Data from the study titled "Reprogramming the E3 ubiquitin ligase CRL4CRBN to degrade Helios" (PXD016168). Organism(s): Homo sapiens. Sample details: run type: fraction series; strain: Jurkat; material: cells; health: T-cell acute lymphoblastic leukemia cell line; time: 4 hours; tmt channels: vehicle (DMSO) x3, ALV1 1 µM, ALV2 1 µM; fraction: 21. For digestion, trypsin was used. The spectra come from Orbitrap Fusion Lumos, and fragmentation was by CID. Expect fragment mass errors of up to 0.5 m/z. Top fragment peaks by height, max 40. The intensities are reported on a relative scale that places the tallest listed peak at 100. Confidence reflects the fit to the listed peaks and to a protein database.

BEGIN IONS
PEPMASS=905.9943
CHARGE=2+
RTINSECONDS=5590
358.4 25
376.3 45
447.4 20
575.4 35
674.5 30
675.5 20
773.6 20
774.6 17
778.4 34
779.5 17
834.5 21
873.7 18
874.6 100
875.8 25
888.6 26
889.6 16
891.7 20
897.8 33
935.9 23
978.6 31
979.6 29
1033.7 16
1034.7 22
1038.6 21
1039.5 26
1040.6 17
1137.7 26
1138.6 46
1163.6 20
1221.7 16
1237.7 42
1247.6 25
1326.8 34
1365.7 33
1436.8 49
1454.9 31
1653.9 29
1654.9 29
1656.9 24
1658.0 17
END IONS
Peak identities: 376.3 (y1) | 447.4 (y2) | 575.4 (y3) | 674.5 (y4) | 773.6 (y5) | 1033.7 (y7) | 358.4 (b1) | 778.4 (b4) | 1038.6 (b6) | 1137.7 (b7) | 1436.8 (y10-NH3) | 779.5 (b4 iso1)
Leading candidate: [+229.1629]-QQYEEMVVQAK[+229.1629]
P(correct): 99%
Modified residues: a TMT 6/10/11-plex tag on the N-terminus and a TMT 6/10/11-plex tag on K11 | Molecular formula: C74[13C]8H133N17[15N]2O24S | Theoretical neutral mass: 1809.9701 Da | Matched intensity: 30% | Organism: Homo sapiens | Order not fixed by the main ion series: Q2-E4, E5-M6